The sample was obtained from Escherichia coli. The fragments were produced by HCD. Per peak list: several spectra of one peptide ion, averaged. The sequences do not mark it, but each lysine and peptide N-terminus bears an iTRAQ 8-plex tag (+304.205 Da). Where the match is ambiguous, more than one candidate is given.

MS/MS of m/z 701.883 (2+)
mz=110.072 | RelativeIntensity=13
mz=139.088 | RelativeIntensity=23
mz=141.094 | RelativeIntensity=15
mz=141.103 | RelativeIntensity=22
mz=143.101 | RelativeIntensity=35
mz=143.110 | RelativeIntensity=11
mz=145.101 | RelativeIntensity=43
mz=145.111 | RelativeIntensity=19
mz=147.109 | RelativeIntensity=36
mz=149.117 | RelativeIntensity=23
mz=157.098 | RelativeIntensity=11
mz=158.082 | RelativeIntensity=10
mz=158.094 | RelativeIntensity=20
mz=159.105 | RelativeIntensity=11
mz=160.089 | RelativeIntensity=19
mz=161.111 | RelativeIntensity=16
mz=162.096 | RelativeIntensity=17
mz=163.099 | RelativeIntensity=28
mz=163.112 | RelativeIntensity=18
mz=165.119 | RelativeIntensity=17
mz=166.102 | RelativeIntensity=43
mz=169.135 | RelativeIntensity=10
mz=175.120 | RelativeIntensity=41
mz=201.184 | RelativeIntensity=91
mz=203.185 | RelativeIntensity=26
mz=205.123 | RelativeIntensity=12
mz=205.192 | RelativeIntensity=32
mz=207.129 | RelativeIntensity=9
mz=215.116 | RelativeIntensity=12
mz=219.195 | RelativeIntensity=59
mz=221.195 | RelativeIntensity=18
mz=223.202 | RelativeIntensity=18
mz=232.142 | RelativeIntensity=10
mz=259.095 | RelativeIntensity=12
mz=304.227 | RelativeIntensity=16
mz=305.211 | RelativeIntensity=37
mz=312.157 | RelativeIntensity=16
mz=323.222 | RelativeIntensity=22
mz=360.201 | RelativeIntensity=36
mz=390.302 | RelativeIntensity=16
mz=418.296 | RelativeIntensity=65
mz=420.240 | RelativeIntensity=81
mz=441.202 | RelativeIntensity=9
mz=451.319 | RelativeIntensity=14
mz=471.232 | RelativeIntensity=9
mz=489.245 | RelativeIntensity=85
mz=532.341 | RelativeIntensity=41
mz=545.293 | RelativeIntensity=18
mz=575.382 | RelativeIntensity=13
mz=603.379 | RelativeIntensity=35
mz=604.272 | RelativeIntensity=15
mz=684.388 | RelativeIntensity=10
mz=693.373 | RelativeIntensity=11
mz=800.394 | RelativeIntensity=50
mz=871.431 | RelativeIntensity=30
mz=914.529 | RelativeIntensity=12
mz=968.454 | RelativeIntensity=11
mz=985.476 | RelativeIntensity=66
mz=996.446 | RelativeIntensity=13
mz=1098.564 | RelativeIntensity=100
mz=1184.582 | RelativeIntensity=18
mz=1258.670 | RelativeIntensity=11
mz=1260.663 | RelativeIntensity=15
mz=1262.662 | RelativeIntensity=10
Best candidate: LNAPVDEQGR - high, 99%
Formula: C52[13C]7H99N18[15N]O20 | Theoretical neutral mass: 1401.7519 Da | Share of listed intensity explained: 38% | Bonds covered: 8 of 9 | Taxon: Escherichia coli | Order not shown by the fragments: P4-V5
Labelled peaks: y1-NH3+ = 158.09 | y1+ = 175.12 | y2-NH3+ = 215.12 | y2+ = 232.14 | tag ion = 305.21 | PVD internal = 312.16 | y3+ = 360.20 | a1+ = 390.30 | b1+ = 418.30 | PVDE internal = 441.20 | y4-H2O+ = 471.23 | y4+ = 489.25 | b2+ = 532.34 | a3+ = 575.38 | b3+ = 603.38 | y5+ = 604.27 | p-NH3++ = 693.37 | y7+ = 800.39 | y8+ = 871.43 | b6+ = 914.53 | y9-NH3+ = 968.45 | y9+ = 985.48